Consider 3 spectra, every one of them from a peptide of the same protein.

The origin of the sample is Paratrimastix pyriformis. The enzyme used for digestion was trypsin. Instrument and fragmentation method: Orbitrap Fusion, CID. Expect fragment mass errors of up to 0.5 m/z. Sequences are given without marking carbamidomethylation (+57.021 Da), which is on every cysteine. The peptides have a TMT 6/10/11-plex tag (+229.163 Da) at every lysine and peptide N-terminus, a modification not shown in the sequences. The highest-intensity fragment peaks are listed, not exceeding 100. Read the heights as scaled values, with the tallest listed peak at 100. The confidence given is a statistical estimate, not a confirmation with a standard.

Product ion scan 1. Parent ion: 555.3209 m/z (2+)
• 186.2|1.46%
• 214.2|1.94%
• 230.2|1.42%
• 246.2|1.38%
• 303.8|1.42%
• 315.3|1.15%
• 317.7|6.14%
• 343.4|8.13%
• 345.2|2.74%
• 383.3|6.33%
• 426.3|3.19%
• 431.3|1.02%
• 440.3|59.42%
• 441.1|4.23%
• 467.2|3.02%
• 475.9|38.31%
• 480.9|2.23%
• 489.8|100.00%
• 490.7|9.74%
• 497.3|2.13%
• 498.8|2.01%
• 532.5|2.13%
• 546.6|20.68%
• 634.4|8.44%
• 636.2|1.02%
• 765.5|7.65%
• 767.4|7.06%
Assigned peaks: y3 at 345.2; y7 at 767.4; b1 at 343.4; b2 at 440.3; b3 at 497.3; b4 at 634.4; b4(2+) at 317.7; b5 at 765.5; b5(2+) at 383.3; b7(2+) at 489.8; a1 at 315.3; parent-H2O(2+) at 546.6; b2 13C at 441.1
Best match: LPGHMNVL - confident, 99%

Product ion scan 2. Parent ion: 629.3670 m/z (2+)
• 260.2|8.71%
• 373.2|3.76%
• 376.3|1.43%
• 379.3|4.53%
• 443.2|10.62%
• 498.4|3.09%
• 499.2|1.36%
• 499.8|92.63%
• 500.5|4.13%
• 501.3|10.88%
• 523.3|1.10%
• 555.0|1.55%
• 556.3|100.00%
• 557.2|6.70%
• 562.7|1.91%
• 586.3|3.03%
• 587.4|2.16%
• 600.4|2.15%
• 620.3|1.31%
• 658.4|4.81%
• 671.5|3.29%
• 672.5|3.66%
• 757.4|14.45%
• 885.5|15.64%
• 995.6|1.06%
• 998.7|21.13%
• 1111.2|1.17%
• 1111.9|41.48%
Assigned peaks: y2 at 260.2; y3 at 373.2; y4 at 501.3; y5 at 600.4; b4 at 658.4; b5 at 757.4; b6 at 885.5; b7 at 998.7
Best match: DAELVQLLQ - confident, 99%

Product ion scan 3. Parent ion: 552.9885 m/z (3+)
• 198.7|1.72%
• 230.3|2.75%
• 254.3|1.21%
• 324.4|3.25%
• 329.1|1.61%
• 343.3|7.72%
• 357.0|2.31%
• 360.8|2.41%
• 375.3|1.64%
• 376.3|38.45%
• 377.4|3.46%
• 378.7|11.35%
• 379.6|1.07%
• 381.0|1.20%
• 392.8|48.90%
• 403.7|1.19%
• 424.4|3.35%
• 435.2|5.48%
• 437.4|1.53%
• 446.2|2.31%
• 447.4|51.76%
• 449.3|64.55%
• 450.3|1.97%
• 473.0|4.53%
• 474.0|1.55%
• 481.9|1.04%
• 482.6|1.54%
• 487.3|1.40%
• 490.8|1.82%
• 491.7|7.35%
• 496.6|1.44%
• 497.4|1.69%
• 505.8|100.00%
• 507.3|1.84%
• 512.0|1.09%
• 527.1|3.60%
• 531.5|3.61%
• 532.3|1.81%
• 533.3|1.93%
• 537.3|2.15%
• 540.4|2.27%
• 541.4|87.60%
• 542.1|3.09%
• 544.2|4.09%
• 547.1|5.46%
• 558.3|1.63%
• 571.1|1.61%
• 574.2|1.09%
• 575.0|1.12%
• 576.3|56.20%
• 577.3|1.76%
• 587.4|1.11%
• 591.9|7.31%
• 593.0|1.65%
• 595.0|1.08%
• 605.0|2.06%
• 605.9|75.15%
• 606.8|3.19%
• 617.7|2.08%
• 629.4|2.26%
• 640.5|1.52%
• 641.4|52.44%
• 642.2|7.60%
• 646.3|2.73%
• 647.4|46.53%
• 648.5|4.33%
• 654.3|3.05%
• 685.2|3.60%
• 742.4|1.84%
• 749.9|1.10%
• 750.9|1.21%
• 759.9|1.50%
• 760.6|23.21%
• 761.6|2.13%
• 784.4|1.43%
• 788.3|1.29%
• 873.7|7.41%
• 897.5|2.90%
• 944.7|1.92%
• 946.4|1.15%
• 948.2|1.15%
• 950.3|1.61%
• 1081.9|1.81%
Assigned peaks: y1 at 376.3; y2 at 447.4; y3 at 576.3; y4 at 647.4; y5 at 760.6; y6 at 873.7; b2 at 424.4; b4 at 685.2; b4(2+) at 343.3; b5(2+) at 392.8; b6 at 897.5; b6(2+) at 449.3; b7(2+) at 505.8; b8(2+) at 541.4; b9(2+) at 605.9; b10(2+) at 641.4; y4-H2O at 629.4; y1 13C at 377.4; y3 13C at 577.3; y4 13C at 648.5; y5 13C at 761.6
Best match: GHM(+15.99)NVLLAEAK - confident, 99%

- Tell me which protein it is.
  NAD(P) transhydrogenase, mitochondrial (PAPYR_8461, B0F474).

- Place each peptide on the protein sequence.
  LPGHMNVL (386-393), GHMNVLLAEAK (388-398), DAELVQLLQ (639-647).

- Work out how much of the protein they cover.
  The sequence coverage is 22 of 1151 residues, equal to 2%.